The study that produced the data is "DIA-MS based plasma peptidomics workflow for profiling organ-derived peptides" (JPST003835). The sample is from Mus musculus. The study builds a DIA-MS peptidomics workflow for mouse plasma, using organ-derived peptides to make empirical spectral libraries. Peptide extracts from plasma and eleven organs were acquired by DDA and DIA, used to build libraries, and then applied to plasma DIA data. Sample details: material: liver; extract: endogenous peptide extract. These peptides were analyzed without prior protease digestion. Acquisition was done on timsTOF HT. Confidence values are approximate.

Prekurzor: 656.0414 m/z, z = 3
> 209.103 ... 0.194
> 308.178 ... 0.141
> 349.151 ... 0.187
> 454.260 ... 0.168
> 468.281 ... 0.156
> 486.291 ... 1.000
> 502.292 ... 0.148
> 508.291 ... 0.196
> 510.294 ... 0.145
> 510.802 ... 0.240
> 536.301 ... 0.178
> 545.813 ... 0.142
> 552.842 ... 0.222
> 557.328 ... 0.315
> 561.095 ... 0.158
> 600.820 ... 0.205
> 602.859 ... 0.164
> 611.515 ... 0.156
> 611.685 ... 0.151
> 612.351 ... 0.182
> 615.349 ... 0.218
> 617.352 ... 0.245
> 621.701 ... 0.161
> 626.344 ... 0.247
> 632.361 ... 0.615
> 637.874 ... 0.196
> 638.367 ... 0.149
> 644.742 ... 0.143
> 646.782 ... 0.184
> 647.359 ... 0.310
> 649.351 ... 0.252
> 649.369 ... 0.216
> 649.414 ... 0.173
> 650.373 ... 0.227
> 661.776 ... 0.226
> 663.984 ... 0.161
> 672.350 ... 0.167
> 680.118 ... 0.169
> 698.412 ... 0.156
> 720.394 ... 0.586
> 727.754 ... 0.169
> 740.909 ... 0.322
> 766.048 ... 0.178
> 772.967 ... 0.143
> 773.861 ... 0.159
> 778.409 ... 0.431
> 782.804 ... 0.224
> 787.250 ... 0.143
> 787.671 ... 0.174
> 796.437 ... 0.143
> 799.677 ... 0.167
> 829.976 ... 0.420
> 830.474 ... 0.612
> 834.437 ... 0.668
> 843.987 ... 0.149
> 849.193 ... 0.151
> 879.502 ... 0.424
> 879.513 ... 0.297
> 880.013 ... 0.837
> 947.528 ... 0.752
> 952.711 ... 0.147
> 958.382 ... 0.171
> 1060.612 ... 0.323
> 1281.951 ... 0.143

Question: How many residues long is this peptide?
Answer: A total of 17 residues.

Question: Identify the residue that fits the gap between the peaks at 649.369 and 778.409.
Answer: For a gap of 129.040, the match is glutamate (E), with residue mass 129.043.

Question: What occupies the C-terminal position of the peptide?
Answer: The residue is lysine (K).

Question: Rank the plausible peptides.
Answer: AHVDLIEKLLNYAPLEK
ID confidence: 0.99

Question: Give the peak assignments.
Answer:
mz,ion
486.291,y4
947.528,y8
834.437,y7
632.361,y16^3+
830.474,y14^2+ isotope
720.394,y6
778.409,b7
879.502,y15^2+
829.976,y14^2+
1060.612,y9
740.909,b13^2+
557.328,y5
650.373,precursor-NH3^3+
615.349,b11-NH3^2+
649.369,b6
209.103,b2
349.151,int NYA
468.281,y4-H2O
510.294,b9^2+
308.178,b3